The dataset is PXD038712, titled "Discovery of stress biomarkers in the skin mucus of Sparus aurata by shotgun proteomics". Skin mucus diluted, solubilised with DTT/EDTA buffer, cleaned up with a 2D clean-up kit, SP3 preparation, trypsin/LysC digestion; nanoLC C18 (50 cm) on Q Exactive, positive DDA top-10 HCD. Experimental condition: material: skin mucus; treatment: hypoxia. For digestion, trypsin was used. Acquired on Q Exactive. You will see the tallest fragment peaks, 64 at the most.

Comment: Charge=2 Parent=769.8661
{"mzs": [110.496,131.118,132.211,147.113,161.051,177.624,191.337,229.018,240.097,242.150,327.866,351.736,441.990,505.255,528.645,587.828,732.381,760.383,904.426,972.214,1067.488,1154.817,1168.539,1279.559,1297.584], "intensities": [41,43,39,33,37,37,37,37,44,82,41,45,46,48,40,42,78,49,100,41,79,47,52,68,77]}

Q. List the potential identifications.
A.
1. IQETYGDVQGIC[Carbamidomethyl]R, 99%

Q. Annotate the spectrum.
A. b2 = 242.150, y4 = 505.255, y6 = 732.381, y8 = 904.426, y9 = 1067.488, y10 = 1168.539, y11 = 1297.584